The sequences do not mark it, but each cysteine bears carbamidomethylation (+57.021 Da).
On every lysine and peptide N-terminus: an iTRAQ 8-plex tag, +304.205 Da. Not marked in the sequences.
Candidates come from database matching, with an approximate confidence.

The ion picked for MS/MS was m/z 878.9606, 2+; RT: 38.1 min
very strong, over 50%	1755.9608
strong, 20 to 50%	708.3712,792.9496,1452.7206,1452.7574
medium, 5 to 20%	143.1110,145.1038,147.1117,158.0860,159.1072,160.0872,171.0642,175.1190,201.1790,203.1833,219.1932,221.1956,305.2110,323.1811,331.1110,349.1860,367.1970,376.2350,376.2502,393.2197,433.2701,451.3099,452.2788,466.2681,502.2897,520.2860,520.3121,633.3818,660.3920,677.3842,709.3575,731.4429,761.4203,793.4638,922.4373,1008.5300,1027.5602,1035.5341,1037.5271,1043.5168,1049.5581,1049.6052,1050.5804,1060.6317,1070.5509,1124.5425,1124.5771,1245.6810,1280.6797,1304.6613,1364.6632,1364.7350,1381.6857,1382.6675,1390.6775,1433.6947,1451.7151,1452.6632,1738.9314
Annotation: y1 at 175.1190, intact tag at 305.2110, b1 at 376.2502, y3 at 393.2197, b2 at 433.2701, b3-18 at 502.2897, b3 at 520.3121, b4 at 633.3818, y6 at 708.3712, y9 at 1037.5271, b8 at 1049.5581, y10 at 1124.5425, y13-17 at 1364.6632, b11 at 1364.7350, y13 at 1381.6857
ID: AGSISTLDSLDFAR - 0.90
Chemical formula: C69[13C]7H125N20[15N]O26 | Matched intensity: 21% | Bonds covered: 8 of 13 | Neutral mass: 1755.907 Da | Order not shown by the fragments: T6-D8, S9-D11, F12-A13

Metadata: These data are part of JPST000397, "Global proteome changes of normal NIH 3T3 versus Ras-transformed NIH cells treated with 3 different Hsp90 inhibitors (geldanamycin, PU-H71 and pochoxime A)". In terms of species, the sample is from Mus musculus. An isogenic pair of normal and Ras-transformed NIH-3T3 mouse fibroblasts was used to test how three chemically different Hsp90 inhibitors (geldanamycin, PU-H71, pochoxime A) change the proteome, and whether transformed cells are more sensitive. Cells were treated at IC25 doses or with DMSO for 24 h, and the eight conditions were multiplexed with iTRAQ 8-plex in three biological experiments, each fractionated before LC-MS/MS. Experimental condition: material: cultured fibroblast cells; time: 24 h treatment; medium: DMEM with 10% fetal bovine serum; mixed in run: normal NIH-3T3 and Ras-transformed NIH-3T3 cells treated with vehicle (DMSO), geldanamycin, PU-H71 or pochoxime A. For digestion, trypsin was used. The measurements were made on TripleTOF 5600.